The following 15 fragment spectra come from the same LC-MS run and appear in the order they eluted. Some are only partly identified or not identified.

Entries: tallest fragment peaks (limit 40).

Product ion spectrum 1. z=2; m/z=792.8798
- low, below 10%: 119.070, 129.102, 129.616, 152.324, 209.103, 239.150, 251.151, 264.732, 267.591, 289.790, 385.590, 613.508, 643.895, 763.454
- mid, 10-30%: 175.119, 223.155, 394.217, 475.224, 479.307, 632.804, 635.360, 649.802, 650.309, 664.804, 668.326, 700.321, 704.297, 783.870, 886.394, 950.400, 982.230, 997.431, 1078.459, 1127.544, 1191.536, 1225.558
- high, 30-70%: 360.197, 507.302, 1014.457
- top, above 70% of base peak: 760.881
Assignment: GKAHIQM[Oxidation]VNDN[Deamidated]GQR
Probability: 99%
Formula: C63H105N23O23S
Precursor error: -1.5 ppm
Observed mass: 1583.745 Da
Peak labels: 760.88 prec-64^2; 360.20 y3; 507.30 b5; 1014.46 y9-64; 394.22 b4; 783.87 prec-18^2; 1078.46 y9; 1127.54 y10-64; 475.22 y4; 700.32 y12^2; 1225.56 b11; 664.80 y11^2; 479.31 a5; 704.30 y6; 635.36 b6; 1191.54 y10; 950.40 y8; 632.80 y11-64^2; 668.33 y12-64^2; 223.16 int. HI-28; 886.39 y8-64; 175.12 y1; 239.15 b3-18; 251.15 int. HI; 209.10 int. AH

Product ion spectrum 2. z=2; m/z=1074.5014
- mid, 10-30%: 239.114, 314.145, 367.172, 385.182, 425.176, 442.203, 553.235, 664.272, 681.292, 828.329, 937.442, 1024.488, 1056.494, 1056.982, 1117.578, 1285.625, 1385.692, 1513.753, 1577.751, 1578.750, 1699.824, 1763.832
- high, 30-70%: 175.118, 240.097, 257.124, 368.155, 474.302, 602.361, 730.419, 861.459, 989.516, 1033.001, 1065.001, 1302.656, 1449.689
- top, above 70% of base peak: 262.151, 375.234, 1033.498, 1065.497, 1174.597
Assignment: QQQGQQM[Oxidation]QGQQMQQVISR at M+1
Probability: 45%
Other possibilities: QQQGQ[Deamidated]QM[Oxidation]QGQQMQQVISR, probability 25%; QQQGQQ[Deamidated]M[Oxidation]QGQQMQQVISR, probability 20%
Observed mass: 2146.988 Da (M+1 peak)
Peak labels under the best match: 262.15 y2; 1065.50 prec-17^2; 375.23 y3; 1174.60 y10; 602.36 y5; 730.42 y6; 474.30 y4; 1302.66 y11; 1065.00 prec-18^2; 989.52 y8; 861.46 y7; 1449.69 y12; 257.12 b2; 240.10 b2-17; 175.12 y1; 368.16 b3-17; 1385.69 y12-64; 425.18 b4-17; 681.29 b6-17; 1117.58 y9; 553.24 b5-17; 1578.75 y13 13C; 314.15 int. QQG; 442.20 b4; 385.18 b3; 1285.63 y11-17; 1513.75 y13-64; 828.33 b7-17; 239.11 b2-18; 1577.75 y13; 367.17 b3-18; 937.44 y16-17^2

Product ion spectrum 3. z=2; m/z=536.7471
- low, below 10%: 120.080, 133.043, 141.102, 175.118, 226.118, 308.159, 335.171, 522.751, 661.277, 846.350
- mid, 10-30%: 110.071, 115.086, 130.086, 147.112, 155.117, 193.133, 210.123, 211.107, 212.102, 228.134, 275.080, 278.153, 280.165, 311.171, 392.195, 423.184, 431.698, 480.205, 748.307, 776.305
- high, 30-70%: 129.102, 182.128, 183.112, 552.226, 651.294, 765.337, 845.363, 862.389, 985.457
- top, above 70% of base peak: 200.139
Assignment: no peptide assigned
Observed mass: 1071.480 Da

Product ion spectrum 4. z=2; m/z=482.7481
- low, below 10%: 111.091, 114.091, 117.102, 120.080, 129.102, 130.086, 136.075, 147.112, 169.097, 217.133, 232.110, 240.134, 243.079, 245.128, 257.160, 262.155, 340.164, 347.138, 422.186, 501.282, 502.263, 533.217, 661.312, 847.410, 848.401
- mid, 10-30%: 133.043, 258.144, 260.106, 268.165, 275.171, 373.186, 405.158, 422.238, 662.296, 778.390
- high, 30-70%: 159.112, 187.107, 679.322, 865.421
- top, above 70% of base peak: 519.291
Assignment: VSVC[Carbamidomethyl]PFQK
Probability: 99%
Formula: C43H69N11O12S
Precursor error: -3.3 ppm
Observed mass: 963.482 Da
Peak labels: 519.29 y4; 865.42 y7; 159.11 a2; 679.32 y5; 187.11 b2; 778.39 y6; 373.19 int. PFQ; 133.04 Imm-C(cam); 260.11 int. VC[Carbamidomethyl]; 275.17 y2; 258.14 y2-17; 662.30 y5-17; 405.16 int. C[Carbamidomethyl]PF; 268.17 b3-18; 422.24 y3; 147.11 y1; 533.22 int. C[Carbamidomethyl]PFQ; 257.16 y2-18; 340.16 y5^2; 347.14 int. SVC[Carbamidomethyl]; 245.13 int. PF; 129.10 y1-18; 217.13 int. PF-28; 130.09 y1-17; 169.10 b2-18; 120.08 Imm-F; 847.41 y7-18; 502.26 y4-17; 232.11 int. VC[Carbamidomethyl]-28; 848.40 y7-17; 501.28 y4-18

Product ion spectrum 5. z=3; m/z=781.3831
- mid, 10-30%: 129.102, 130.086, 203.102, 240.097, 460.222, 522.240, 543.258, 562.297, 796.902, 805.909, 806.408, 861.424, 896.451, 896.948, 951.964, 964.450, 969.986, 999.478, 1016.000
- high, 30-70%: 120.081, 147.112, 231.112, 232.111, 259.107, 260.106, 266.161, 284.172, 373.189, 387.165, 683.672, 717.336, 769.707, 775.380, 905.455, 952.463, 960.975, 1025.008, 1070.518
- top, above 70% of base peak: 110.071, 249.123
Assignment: EFQQAQHLK[Hex]AC[Carbamidomethyl]QQWLHK
Probability: 35%
Observed mass: 2341.127 Da
Peak labels: 249.12 a2; 110.07 Imm-H; 284.17 y2; 387.17 b3-18; 775.38 prec-18^3; 960.98 y14-17^2; 120.08 Imm-F; 259.11 b2-18; 905.46 y13^2; 147.11 y1; 1070.52 y8; 266.16 y2-18; 1025.01 y15-17^2; 129.10 y1-18; 806.41 y11^2 13C; 130.09 y1-17; 896.95 y13-17^2; 805.91 y11^2; 861.42 y12-17^2; 999.48 y7

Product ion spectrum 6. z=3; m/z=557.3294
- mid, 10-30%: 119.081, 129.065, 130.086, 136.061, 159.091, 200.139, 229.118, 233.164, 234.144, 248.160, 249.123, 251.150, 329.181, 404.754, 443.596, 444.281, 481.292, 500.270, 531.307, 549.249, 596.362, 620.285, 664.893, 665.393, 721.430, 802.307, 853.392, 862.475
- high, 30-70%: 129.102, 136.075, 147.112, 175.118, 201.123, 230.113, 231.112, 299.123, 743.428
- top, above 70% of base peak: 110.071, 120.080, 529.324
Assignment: DILHQVGVHVKPISK
Probability: 99%
Formula: C76H128N22O20
Precursor error: -0.7 ppm
Observed mass: 1668.966 Da
Peak labels: 110.07 Imm-H; 129.10 y1-18; 201.12 a2; 147.11 y1; 130.09 y1-17; 665.39 y12^2 13C; 229.12 b2; 664.89 y12^2; 444.28 y4; 234.14 y2; 443.60 y12^3; 481.29 y13^3; 596.36 y11^2; 721.43 y13^2; 404.75 y7^2; 862.48 b8; 500.27 b9^2

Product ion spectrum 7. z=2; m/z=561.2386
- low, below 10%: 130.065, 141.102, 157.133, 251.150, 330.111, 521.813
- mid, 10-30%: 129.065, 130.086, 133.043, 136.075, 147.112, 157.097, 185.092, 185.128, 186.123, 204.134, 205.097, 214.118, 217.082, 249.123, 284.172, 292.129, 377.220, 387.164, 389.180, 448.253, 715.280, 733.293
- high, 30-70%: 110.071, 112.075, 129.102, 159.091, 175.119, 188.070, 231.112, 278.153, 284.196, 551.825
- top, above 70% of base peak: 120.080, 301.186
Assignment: QAM[Oxidation]QSGGGPSW
Probability: 75%
Observed mass: 1120.463 Da
Peak labels: 159.09 Imm-W; 205.10 y1; 733.29 b8; 715.28 b8-18; 292.13 y2; 389.18 y3; 330.11 b3-17

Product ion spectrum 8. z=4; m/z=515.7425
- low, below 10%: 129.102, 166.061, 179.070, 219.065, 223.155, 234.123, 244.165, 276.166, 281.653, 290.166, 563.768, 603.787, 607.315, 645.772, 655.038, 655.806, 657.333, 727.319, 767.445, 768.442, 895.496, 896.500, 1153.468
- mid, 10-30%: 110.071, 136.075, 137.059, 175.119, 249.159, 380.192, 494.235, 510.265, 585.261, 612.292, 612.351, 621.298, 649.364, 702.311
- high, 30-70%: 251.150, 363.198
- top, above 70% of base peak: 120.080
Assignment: LHENIDDPERS[Dehydrated]DFFSTR
Probability: 40%
Other possibilities: LHENIDDPERSD[Dehydrated]FFSTR, probability 20%; LHENIDDPE[Dehydrated]RSDFFSTR, probability 20%
Same sequence; the site is what is uncertain.
Observed mass: 2058.941 Da
Peak labels under the best match: 120.08 Imm-F; 363.20 y3; 251.15 b2; 612.29 y10^2; 494.24 b4; 510.27 y4; 175.12 y1; 702.31 b12^2; 110.07 Imm-H; 380.19 b3; 563.77 y9^2; 607.32 b5; 727.32 y12^2; 657.33 y5; 223.16 a2; 276.17 y2

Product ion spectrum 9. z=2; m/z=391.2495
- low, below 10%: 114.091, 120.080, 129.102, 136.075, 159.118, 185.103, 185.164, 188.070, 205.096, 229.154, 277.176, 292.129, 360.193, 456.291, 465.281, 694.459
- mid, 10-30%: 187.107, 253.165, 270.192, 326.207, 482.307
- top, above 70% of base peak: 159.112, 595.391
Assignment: LVSPPLR
Probability: 50%
Observed mass: 780.484 Da
Peak labels: 482.31 y4; 270.19 y2-18; 465.28 y4-17; 185.16 a2

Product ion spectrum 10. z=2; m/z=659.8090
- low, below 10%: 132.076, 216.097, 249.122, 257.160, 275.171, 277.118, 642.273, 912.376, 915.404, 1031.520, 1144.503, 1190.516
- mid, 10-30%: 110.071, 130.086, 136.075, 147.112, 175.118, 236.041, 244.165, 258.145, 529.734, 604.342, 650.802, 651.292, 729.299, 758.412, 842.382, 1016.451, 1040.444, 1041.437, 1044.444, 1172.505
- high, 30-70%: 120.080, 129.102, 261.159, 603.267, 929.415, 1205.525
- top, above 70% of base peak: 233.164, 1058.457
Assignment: LFESLSSEEQK with a sodium ion in place of a proton (+21.982 Da) (unlocalised)
Probability: 90%
Observed mass: 1317.603 Da
Peak labels: 1058.46 y9; 233.16 a2; 120.08 Imm-F; 929.42 y8; 261.16 b2; 603.27 y10^2; 129.10 y1-18; 1205.53 y10; 1044.44 b9; 147.11 y1; 729.30 y6; 1172.51 b10; 1041.44 y9-17; 1040.44 y9-18; 130.09 y1-17; 842.38 y7; 1016.45 a9; 529.73 y9^2; 258.15 y2-17; 651.29 prec-17^2; 650.80 prec-18^2; 275.17 y2; 249.12 int. FE-28; 1144.50 a10; 277.12 int. FE; 642.27 y5; 257.16 y2-18

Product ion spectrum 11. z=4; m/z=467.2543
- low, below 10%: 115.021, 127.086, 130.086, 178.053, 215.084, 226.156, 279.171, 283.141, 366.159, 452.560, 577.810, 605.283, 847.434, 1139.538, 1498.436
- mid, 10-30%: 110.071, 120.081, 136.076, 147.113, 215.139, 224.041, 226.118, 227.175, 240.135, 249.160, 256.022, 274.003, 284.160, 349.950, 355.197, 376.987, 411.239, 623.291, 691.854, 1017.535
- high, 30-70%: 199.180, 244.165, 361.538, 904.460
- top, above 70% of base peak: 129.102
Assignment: IIEKPMHIGFLT[Dehydrated]MEPK
Probability: 50%
Other possibilities: IIEKPMHIGFLTME[Dehydrated]PK, probability 35%
Same sequence; the site is what is uncertain.
Observed mass: 1864.988 Da
Peak labels under the best match: 129.10 y1-18; 244.17 y2; 199.18 a2; 904.46 y8; 110.07 Imm-H; 147.11 y1; 120.08 Imm-F; 691.85 y12^2; 227.18 b2; 1017.54 y9; 355.20 y3-18; 366.16 int. PMH; 226.16 y2-18; 130.09 y1-17; 577.81 y10^2; 847.43 y7

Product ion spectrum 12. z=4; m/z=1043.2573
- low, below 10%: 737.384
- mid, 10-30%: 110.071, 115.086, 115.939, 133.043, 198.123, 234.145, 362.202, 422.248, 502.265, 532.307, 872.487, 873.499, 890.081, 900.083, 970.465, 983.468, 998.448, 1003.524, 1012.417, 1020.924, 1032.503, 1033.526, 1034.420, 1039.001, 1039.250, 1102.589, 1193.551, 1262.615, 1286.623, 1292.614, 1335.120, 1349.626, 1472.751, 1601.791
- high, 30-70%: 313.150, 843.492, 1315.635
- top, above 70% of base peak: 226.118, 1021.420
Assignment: PQSPQQRPPLLQQC[Carbamidomethyl]C[Carbamidomethyl]NELHQEEPLC[Carbamidomethyl]VC[Carbamidomethyl]PTLK[Acetyl]GASK
Probability: 40%
Observed mass: 4169.000 Da
Peak labels: 226.12 b2; 843.49 y8; 313.15 b3; 1315.64 y33^3; 1003.52 y9; 362.20 y4; 1039.25 prec-17^4 13C; 1472.75 y13; 1039.00 prec-17^4; 198.12 a2; 133.04 Imm-C(cam); 1349.63 b22^2; 1286.62 y32^3; 532.31 y5; 1102.59 y10; 900.08 b22^3; 1262.62 y11; 110.07 Imm-H; 422.25 y8^2; 234.15 y2; 502.27 y9^2; 1601.79 y14

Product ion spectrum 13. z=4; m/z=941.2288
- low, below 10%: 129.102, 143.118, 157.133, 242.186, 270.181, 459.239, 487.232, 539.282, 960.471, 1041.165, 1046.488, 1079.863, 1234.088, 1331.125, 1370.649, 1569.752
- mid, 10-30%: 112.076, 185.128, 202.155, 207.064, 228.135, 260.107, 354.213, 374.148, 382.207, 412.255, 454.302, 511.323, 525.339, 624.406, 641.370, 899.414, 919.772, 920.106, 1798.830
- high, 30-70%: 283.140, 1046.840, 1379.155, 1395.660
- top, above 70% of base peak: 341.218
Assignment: LAK[Formyl]IAVPANVPGHFQVFFPAHSGFHQSYFTGFSK
Probability: 40%
Observed mass: 3760.886 Da
Peak labels: 341.22 b3; 1046.84 y28^3; 1379.16 y24^2; 283.14 int. PAN; 525.34 b5; 920.11 y24^3 13C; 382.21 int. VPAN; 412.26 int. AK[Formyl]IA; 185.13 b2; 228.14 int. AK[Formyl]; 454.30 b4; 899.41 y16^2; 624.41 b6; 919.77 y24^3; 157.13 a2; 1370.65 y24-17^2; 242.19 int. K[Formyl]I-28; 1046.49 y18^2; 1569.75 y28^2; 539.28 y5; 1079.86 y29^3; 270.18 int. K[Formyl]I; 129.10 y1-18

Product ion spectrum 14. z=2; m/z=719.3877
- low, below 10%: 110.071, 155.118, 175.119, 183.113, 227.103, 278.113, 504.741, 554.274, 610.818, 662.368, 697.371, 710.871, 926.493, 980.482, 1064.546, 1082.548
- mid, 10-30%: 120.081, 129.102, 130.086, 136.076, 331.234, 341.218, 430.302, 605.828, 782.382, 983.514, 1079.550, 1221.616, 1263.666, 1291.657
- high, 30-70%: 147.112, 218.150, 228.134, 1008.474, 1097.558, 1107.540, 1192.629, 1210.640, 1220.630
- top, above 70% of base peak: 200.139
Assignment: NILNGFTPEVLAK plus a sodium ion in place of a proton (+21.982 Da), site not determined
Probability: 90%
Observed mass: 1436.761 Da
Peak labels: 200.14 a2; 1210.64 y11; 1107.54 b10; 1008.47 b9; 1097.56 y10; 147.11 y1; 228.13 b2; 218.15 y2; 1220.63 b11; 1192.63 y11-18; 129.10 y1-18; 1291.66 b12; 983.51 y9; 1263.67 a12; 130.09 y1-17; 331.23 y3; 1079.55 y10-18; 120.08 Imm-F; 430.30 y4; 605.83 y11^2; 341.22 b3; 710.87 prec-17^2; 926.49 y8; 662.37 y12^2; 980.48 a9

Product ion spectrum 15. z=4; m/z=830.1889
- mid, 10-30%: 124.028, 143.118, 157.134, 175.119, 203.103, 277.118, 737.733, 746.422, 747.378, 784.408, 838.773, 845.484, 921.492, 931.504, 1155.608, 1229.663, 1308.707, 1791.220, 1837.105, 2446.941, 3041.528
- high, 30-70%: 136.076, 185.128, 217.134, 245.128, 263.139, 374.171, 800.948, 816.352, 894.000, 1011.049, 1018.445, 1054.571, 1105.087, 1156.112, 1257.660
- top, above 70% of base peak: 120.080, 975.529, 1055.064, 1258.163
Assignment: IAPFEFVGFTTSAYK[Carboxymethyl]NRPQFLVGSNSLLR
Probability: 40%
Observed mass: 3316.726 Da
Peak labels: 1258.16 y22^2 13C; 1055.06 y18^2 13C; 975.53 y16^2; 120.08 Imm-F; 1105.09 y19^2; 1011.05 y17^2; 217.13 int. PF-28; 374.17 int. PFE; 1156.11 y20^2 13C; 1054.57 y18^2; 800.95 y14^2; 1257.66 y22^2; 245.13 int. PF; 185.13 b2; 136.08 Imm-Y; 894.00 y15^2; 746.42 y7; 157.13 a2; 203.10 int. TT; 1155.61 y20^2; 175.12 y1; 845.48 y8; 838.77 y22^3; 277.12 int. FE

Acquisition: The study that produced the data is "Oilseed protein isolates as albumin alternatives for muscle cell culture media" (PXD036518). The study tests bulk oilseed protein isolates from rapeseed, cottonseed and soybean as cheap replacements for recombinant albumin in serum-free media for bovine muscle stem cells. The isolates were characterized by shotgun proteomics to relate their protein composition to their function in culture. Experimental condition: organism: Brassica napus; material: rapeseed protein isolate; extract: alkaline extraction, acid precipitation, soluble at pH 7.2, ultrafiltration 3 kDa. The proteins had been digested by trypsin. Spectra were acquired by HCD fragmentation; the instrument was Orbitrap Exploris 480.